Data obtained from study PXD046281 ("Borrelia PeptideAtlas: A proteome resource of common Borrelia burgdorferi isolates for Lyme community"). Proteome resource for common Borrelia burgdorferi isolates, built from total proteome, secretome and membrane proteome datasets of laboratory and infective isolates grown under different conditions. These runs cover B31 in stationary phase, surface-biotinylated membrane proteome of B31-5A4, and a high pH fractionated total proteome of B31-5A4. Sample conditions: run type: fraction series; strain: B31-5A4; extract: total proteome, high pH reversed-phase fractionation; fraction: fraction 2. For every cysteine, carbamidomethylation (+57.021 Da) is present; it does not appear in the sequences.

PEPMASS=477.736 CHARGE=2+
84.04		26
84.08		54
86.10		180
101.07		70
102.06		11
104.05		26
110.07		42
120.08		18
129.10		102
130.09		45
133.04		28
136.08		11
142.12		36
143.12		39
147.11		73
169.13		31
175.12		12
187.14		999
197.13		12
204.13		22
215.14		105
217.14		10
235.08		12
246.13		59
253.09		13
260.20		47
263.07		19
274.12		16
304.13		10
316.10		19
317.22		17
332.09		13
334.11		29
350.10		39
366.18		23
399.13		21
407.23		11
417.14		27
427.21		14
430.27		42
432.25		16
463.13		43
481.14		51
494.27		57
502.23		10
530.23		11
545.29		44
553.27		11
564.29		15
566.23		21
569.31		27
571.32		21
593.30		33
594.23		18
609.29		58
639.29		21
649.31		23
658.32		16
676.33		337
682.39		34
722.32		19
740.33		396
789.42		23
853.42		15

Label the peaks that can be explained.
147.11 y1 +K; 260.20 y2 +I; 407.23 y3 +M(+15.99); 494.27 y4 +S; 609.29 y5 +D; 740.33 y6 +M; 853.42 y7 +I; 427.21 y7 2+; 215.14 b2 +TI; 129.10 y1-H2O; 130.09 y1-NH3; 430.27 y4-CH4SO; 545.29 y5-CH4SO; 676.33 y6-CH4SO; 722.32 y6-H2O; 789.42 y7-CH4SO; 197.13 b2-H2O; 530.23 b5-H2O; 187.14 a2; 235.08 internal SM(+15.99); 316.10 internal MDS-H2O; 332.09 internal DSM(+15.99)-H2O; 334.11 internal MDS; 350.10 internal DSM(+15.99); 481.14 internal MDSM(+15.99); 84.08 imm(K-NH3); 86.10 imm(L/I); 104.05 imm(M)

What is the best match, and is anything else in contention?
{"TIMDSM(+15.99)IK": "very strong"}

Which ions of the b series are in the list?
b2.

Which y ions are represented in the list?
y1, y2, y3, y4, y5, y6 and y7.